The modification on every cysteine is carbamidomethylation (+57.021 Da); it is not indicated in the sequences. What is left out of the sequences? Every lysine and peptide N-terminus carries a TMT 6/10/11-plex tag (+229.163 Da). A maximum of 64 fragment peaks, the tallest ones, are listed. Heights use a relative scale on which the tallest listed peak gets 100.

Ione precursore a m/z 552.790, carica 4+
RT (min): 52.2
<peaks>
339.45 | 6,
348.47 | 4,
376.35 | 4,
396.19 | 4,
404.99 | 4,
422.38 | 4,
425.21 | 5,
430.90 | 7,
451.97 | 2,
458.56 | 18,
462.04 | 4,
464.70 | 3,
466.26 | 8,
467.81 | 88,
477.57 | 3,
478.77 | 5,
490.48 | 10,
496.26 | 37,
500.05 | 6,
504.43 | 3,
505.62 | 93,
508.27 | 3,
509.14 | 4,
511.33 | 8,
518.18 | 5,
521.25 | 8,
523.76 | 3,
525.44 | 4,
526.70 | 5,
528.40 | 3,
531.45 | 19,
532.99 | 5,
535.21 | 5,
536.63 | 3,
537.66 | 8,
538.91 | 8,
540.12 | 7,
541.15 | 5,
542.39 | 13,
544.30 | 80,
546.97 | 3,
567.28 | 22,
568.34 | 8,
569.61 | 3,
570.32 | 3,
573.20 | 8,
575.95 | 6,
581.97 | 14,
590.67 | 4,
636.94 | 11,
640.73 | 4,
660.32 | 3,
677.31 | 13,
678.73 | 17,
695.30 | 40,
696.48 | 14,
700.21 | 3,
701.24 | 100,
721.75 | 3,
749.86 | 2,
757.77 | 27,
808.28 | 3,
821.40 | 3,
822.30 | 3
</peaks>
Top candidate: SYREHIEQQIQTYQR
Assignment confidence: near certain, 99%
Close rivals: none in contention
Modified residues: only the fixed ones
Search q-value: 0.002
From protein: Exocyst complex component 7 (EXOC7, Q9UPT5)
Position in protein: 607-621
Species: Homo sapiens
Order not shown by the fragments: S1-Q8, Y13-Q14
Fragment matches: 466.26 is y3; 467.81 is b9+++; 505.62 is b10+++; 567.28 is y4; 568.34 is y4 isotope; 581.97 is b12+++; 636.94 is b8++; 677.31 is y5-H2O; 678.73 is b14+++; 695.30 is y5; 696.48 is y5 isotope; 701.24 is b9++; 757.77 is b10++

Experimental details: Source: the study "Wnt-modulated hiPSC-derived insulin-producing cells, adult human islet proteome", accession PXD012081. Sample from Homo sapiens. Proteolysis: trypsin. Spectra were acquired by CID fragmentation; the instrument was Orbitrap Fusion. The fragment scans are low resolution (about ±0.5 m/z).